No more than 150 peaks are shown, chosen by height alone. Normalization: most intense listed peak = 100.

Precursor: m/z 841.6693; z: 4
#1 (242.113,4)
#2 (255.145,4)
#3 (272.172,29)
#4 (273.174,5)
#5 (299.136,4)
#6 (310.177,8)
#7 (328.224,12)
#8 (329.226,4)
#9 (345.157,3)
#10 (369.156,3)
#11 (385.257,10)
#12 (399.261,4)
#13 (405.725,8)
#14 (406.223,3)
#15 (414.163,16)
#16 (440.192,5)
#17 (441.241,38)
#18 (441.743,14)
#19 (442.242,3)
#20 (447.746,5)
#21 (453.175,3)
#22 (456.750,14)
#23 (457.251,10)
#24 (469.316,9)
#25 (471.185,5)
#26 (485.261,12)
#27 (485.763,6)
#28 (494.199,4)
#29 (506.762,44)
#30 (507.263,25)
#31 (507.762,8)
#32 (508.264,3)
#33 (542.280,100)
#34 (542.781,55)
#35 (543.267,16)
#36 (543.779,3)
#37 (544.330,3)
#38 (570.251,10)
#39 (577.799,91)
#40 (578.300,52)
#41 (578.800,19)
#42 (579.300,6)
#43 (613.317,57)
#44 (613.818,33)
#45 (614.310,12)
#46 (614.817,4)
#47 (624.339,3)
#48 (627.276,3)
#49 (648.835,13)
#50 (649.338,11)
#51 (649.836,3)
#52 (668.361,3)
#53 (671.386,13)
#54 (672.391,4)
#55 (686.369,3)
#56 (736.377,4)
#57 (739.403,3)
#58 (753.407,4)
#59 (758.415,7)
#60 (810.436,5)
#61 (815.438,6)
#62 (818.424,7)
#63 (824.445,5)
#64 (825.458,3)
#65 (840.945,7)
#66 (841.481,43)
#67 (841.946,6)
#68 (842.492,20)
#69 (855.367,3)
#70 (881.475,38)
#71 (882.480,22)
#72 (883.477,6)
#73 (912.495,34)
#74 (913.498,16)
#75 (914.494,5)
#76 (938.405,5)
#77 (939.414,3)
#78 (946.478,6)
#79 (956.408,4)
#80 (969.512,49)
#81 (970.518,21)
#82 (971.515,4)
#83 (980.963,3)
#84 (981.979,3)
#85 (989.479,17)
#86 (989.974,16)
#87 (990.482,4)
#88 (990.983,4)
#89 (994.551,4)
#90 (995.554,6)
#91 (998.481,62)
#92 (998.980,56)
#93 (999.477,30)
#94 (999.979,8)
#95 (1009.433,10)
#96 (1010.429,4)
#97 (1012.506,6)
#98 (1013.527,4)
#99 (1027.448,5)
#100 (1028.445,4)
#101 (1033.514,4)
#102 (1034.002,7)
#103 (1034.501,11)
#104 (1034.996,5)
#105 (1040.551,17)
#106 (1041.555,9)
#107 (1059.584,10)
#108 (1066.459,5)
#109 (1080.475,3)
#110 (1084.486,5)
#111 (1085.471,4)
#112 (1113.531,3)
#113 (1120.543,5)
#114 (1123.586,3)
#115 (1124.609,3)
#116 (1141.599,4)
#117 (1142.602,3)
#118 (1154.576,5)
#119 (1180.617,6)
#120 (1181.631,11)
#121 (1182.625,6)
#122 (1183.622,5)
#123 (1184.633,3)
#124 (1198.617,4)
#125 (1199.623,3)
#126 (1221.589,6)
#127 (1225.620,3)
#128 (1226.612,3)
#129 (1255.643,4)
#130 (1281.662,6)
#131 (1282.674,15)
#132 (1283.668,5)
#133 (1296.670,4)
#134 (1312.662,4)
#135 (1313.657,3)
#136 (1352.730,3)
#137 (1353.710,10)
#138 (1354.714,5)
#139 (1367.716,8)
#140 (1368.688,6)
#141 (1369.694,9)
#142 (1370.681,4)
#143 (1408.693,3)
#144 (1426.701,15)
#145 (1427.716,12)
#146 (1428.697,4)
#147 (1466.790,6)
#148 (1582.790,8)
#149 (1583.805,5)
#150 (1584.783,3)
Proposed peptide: [Formyl]-AASKPIEAAM[Oxidation]AAAAAPGSGNGVGGGGGTAGPGSGAGTLPR
Est. probability: 35%
Competing matches: other (confidence 65%)
Observed mass: 3362.648 Da
Peaks accounted for: 242.113: PGS internal, 255.145: y2-NH3, 272.172: y2, 273.174: y2 13C, 299.136: PGSG internal, 385.257: y3, 447.746: y10-H2O(2+), 456.750: y10(2+), 457.251: y10(2+) 13C, 485.261: y11(2+), 485.763: y11(2+) 13C, 543.267: b11(2+), 614.310: b13(2+), 614.817: b13(2+) 13C, 671.386: y7, 672.391: y7 13C, 758.415: y8, 815.438: y9, 912.495: y10, 913.498: y10 13C, 914.494: y10 13C2, 969.512: y11, 970.518: y11 13C, 971.515: y11 13C2, 989.479: b23-NH3(2+), 989.974: b23-NH3(2+) 13C, 990.482: b23-NH3(2+) 13C2, 990.983: b23-NH3(2+) 13C3, 1033.514: y26(2+), 1040.551: y12, 1041.555: y12 13C, 1123.586: y13-H2O, 1141.599: y13, 1142.602: y13 13C, 1180.617: y14-H2O, 1198.617: y14, 1199.623: y14 13C, 1255.643: y15, 1312.662: y16, 1313.657: y16 13C, 1369.694: b15, 1408.693: y18-H2O, 1426.701: y18, 1427.716: y18 13C, 1582.790: y20, 1583.805: y20 13C

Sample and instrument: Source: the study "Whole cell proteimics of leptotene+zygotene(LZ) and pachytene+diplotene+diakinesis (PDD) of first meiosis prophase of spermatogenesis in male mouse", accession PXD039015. Origin (species): Mus musculus. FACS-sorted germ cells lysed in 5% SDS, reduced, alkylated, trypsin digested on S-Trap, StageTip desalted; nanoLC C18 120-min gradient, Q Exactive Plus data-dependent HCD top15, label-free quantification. The digest was prepared with trypsin. Fragmentation was carried out by HCD, with Q Exactive Plus as the instrument.